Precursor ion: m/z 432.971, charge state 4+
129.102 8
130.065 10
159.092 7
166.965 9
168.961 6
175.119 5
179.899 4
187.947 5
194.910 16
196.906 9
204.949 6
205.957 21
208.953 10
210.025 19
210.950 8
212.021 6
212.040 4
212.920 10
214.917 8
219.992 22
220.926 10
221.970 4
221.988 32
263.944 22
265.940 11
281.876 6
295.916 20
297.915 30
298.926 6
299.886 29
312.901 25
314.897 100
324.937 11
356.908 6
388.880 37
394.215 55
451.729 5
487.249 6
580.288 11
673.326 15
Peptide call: TGPKWWADPERMVR
Match probability: 0.90
Close rivals: -
PTMs: none
Molecular formula: C78H117N23O20S
Share of listed intensity explained: 16%
Protein match: Uncharacterized protein (C3747_22g93, A0A2V2XD18)
Taxon: Trypanosoma cruzi
Observed mass: 1727.855 Da
Order taken from the database: T1-K4, P9-V13
Explained peaks:
159.092 → immonium W
175.119 → y1
394.215 → y6++
451.729 → y7++
487.249 → y8++
580.288 → y9++
673.326 → y10++

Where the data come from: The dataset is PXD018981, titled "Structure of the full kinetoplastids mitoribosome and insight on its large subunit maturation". Species in the dataset: Leishmania tarentolae and Trypanosoma cruzi cruzi. The protease here was trypsin. Instrument of acquisition: Q Exactive.